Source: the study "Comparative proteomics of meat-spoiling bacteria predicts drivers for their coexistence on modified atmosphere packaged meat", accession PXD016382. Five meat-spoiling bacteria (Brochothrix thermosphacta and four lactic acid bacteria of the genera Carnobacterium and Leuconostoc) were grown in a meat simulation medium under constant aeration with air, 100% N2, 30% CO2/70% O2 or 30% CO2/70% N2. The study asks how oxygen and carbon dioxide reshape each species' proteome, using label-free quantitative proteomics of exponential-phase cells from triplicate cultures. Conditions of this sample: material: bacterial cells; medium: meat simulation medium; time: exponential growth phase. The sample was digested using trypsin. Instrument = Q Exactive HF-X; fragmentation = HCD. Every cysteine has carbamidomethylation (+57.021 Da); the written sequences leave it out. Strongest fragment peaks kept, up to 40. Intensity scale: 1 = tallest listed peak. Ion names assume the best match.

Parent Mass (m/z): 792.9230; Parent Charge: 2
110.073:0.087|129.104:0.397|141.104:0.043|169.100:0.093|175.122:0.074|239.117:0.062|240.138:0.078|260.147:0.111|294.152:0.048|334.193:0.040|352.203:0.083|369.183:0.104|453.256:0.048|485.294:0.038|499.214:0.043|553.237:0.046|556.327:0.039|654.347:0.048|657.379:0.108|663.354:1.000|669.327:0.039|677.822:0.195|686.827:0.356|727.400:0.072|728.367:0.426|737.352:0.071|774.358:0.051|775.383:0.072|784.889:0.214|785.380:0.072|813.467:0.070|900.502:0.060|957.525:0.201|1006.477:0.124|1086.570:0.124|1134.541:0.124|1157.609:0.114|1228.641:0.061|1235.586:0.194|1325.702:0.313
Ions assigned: y1 +R 175.122, y5 485.294, y6 +A 556.327, y7 +T 657.379, y9 +GV 813.467, y10 +S 900.502, y11 +G 957.525, y12 +E 1086.570, y13 +A 1157.609, y14 +A 1228.641, y15 +P 1325.702, y15^2 663.354, y16^2 +K 727.400, b2 +MK 260.147, y15-H2O^2 654.347, internal PA-CO 141.104, internal PA 169.100, internal PAA 240.138, internal PAAE 369.183
Interpretation: MKPAAEGSGVTAGGPVR (secure)
PTMs: none | Molecular formula: C66H113N21O22S | Theoretical neutral mass: 1583.8090 Da | Intensity explained: 50% | Bond coverage: 12 of 16 | From protein: Small ribosomal subunit protein uS5 (rpsE, A0A1D2L5F4) | Measured neutral mass: 1583.831 Da